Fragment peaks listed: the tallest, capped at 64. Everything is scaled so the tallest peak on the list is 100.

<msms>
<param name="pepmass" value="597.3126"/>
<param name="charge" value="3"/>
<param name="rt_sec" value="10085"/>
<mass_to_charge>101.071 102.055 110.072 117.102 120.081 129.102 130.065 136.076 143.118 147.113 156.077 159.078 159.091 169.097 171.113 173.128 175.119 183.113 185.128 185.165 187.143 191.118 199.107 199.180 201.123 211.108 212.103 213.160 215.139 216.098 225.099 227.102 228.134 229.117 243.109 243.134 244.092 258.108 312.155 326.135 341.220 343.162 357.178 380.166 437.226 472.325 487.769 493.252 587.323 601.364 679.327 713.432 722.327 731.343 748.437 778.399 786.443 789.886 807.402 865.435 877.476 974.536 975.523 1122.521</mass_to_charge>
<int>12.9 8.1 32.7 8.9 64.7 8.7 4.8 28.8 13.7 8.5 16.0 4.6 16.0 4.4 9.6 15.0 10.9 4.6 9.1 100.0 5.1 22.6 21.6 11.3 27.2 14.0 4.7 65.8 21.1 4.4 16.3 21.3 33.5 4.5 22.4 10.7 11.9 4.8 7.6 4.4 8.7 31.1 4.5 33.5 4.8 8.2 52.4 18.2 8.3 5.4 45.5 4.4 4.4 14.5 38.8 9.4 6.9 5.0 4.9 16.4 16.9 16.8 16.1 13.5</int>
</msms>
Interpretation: LVVQDIEQSVWIHSH (confidence 0.99)
Mods: none
Mass error: +0.0 ppm
Cleavages seen: 9 of 14
Protein match: TPR and ankyrin repeat-containing protein 1 (TRANK1, O15050)
Observed mass: 1788.916 Da
Order not shown by the fragments: L1-V2, V3-I6, E7-Q8
Labelled peaks: 101.07 Q immonium, 102.06 E immonium, 110.07 H immonium, 156.08 y1, 159.09 W immonium, 185.17 a2, 213.16 b2, 225.10 y2-H2O, 243.11 y2, 343.16 internal VQD, 357.18 internal QDI, 380.17 y3, 437.23 internal WIH, 493.25 y4, 679.33 y5, 731.34 y12-NH3^2+, 778.40 y6, 865.44 y7, 1122.52 y9
Another precursor seems to contribute: FAPEFELLAR, charge 2, m/z 596.82; its peaks: 175.12 y1, 472.33 y4, 601.36 y5, 748.44 y6, 877.48 y7, 974.54 y8

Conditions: Derived from Homo sapiens. Sample conditions: material: formalin-fixed paraffin-embedded tumor tissue; clinical group: diffuse large B-cell lymphoma; mixed: patient tumor and super-SILAC cell line standard; extract: tryptic peptides, strong anion exchange fractionation. Fragmentation technique: HCD.